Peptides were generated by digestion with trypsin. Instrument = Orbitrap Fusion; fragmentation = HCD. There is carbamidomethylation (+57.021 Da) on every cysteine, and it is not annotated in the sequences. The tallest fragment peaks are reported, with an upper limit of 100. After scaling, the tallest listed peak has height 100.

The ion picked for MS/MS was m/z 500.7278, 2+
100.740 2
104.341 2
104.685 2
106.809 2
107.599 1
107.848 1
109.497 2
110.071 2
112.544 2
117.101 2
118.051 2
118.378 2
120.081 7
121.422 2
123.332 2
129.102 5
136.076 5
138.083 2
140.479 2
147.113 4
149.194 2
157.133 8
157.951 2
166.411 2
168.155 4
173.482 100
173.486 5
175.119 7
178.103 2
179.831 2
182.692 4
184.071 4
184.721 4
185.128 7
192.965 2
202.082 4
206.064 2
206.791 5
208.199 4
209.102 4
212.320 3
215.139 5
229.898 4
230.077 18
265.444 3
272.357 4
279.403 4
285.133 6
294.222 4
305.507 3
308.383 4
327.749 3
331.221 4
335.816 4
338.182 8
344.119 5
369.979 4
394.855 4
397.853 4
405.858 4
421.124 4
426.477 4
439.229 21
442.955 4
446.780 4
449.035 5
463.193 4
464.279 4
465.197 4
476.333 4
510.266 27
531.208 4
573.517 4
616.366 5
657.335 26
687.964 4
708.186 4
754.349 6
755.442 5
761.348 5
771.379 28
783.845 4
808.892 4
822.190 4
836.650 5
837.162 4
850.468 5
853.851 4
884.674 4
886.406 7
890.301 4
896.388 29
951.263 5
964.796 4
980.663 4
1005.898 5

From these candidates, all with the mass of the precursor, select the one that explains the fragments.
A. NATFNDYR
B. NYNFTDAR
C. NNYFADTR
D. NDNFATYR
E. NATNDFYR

D, NDNFATYR. b and y ions matched to peaks: 3 for A, 2 for B, 2 for C, 9 for D and 3 for E.

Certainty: 99%
Annotation: Imm-F = 120.08 | Imm-Y = 136.08 | y1 = 175.12 | a2 = 202.08 | b2 = 230.08 | y2 = 338.18 | b3 = 344.12 | y3 = 439.23 | y4 = 510.27 | y5 = 657.34 | y6-NH3 = 754.35 | y6 = 771.38 | y7 = 886.41